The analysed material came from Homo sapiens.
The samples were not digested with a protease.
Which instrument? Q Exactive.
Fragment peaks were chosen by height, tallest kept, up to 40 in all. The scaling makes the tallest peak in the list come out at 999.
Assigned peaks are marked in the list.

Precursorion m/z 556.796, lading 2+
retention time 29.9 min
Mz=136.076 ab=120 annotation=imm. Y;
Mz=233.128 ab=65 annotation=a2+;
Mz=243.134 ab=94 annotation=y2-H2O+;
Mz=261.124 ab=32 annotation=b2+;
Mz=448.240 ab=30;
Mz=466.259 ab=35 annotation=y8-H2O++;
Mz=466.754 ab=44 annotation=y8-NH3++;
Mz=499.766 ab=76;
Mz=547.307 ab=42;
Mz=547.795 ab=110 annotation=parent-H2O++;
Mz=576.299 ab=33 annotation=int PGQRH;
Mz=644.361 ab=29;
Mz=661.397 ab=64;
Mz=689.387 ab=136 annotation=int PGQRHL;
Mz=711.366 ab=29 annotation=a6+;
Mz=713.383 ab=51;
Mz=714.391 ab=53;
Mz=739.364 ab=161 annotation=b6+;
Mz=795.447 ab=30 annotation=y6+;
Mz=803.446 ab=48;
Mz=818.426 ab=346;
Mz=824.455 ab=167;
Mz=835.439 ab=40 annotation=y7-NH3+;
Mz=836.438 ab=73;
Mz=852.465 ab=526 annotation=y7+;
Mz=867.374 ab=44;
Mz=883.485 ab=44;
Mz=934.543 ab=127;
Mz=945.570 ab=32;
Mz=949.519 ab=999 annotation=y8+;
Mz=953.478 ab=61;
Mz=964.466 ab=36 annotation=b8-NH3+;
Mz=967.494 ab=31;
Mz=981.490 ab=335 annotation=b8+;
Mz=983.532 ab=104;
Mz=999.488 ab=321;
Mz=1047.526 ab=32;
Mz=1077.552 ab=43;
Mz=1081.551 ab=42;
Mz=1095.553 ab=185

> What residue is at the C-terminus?
Residue: leucine or isoleucine (L/I).

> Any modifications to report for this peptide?
No modifications to list.

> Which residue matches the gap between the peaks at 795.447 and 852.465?
A difference of 57.018 is observed; it matches glycine (G), residue mass 57.021.

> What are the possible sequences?
YPGQRHLEL (prob. 99%)

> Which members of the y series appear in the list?
y6, y7 and y8.

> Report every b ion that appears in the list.
b2, b6 and b8.

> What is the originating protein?
Lysosomal alpha-mannosidase (MAN2B1, O00754), residues 704 to 712.

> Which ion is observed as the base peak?
Ion y8+ is the peak at m/z 949.519: the last 8 residues (PGQRHLEL), charge 1+.